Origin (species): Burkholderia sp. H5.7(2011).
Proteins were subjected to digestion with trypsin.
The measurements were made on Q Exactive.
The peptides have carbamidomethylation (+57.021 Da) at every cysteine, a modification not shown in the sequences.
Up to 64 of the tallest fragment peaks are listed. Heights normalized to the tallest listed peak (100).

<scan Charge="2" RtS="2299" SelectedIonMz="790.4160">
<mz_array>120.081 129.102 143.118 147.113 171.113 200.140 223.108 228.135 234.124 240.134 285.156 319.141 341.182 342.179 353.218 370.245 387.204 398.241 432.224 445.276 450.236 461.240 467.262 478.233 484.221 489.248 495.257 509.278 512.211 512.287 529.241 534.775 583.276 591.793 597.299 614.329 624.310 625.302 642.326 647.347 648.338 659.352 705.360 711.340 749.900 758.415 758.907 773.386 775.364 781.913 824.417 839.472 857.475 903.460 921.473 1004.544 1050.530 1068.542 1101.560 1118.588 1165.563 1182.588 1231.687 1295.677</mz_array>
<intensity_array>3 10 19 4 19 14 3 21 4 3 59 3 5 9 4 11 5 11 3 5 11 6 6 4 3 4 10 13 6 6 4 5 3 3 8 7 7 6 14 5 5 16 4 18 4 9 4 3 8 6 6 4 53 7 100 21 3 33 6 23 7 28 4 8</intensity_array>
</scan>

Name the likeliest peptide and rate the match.
#1 GLNLNFPLSDSM[Oxidation]KK (confidence 99%)

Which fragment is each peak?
[(147.113, "y_1"), (509.278, "y_4"), (624.310, "y_5"), (711.340, "y_6"), (824.417, "y_7"), (921.473, "y_8"), (461.240, "y_8^2"), (1068.542, "y_9"), (534.775, "y_9^2"), (1182.588, "y_10"), (591.793, "y_10^2"), (1295.677, "y_11"), (648.338, "y_11^2"), (705.360, "y_12^2"), (171.113, "b_2"), (285.156, "b_3"), (398.241, "b_4"), (512.287, "b_5"), (659.352, "b_6"), (129.102, "y_1-H2O"), (445.276, "y_4-CH4SO"), (857.475, "y_8-CH4SO"), (903.460, "y_8-H2O"), (1004.544, "y_9-CH4SO"), (1050.530, "y_9-H2O"), (1118.588, "y_10-CH4SO"), (1165.563, "y_10-NH3"), (495.257, "b_5-NH3"), (642.326, "b_6-NH3"), (143.118, "a_2"), (370.245, "a_4"), (758.415, "precursor-CH4SO^2"), (200.140, "internal LN-CO"), (228.135, "internal LN"), (342.179, "internal NLN"), (489.248, "internal NLNF"), (120.081, "imm(F)")]

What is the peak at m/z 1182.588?
Peak at m/z 1182.588, assigned y_10: the last 10 residues (NFPLSDSMKK), charge 1+.

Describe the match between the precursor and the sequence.
From the calculated m/z, 790.4111, an error of +6.2 ppm follows.

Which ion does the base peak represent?
mz=921.473; ion=y_8; description=the last 8 residues (PLSDSMKK), charge 1+